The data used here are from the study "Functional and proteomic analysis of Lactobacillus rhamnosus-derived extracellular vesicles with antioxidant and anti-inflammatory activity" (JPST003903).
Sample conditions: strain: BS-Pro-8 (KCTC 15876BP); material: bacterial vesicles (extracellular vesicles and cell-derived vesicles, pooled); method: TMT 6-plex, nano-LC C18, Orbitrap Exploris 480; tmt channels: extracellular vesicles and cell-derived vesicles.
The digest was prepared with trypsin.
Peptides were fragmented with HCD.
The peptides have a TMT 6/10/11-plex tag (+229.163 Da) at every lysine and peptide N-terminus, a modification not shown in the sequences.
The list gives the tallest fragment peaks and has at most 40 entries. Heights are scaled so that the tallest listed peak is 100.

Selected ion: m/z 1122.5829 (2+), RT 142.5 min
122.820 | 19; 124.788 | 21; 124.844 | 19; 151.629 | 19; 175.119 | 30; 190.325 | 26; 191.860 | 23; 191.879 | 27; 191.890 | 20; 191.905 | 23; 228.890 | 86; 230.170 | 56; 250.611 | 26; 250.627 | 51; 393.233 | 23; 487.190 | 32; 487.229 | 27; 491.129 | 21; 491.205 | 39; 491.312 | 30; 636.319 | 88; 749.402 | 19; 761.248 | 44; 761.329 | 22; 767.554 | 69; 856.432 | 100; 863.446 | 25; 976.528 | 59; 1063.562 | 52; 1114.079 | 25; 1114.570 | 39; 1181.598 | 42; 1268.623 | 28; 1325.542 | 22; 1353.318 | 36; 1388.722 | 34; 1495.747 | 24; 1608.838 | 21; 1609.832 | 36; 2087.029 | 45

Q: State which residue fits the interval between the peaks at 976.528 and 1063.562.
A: The step is 87.034; serine (S) has residue mass 87.032 and matches it.

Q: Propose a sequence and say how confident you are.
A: YQDLNLSPLDTYFAQAR (almost certain)

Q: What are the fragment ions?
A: y1 = 175.119 | y7 = 856.432 | y10 = 1181.598 | y11 = 1268.623 | y13 = 1495.747 | y14 = 1608.838 | b1 = 393.233 | b3 = 636.319 | b4 = 749.402 | b5 = 863.446 | b6 = 976.528 | b7 = 1063.562 | b10 = 1388.722 | tag ion = 230.170 | y14 isotope = 1609.832

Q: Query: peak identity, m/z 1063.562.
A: That peak, m/z 1063.562, is b7: the first 7 residues (YQDLNLS), charge 1+.

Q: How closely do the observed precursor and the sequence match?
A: The deviation from the calculated m/z of 1122.5785 is +3.9 ppm.

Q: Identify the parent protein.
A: 5-methyltetrahydropteroyltriglutamate--homocysteine methyltransferase (metE, A0AAX0K427), residues 82 to 98.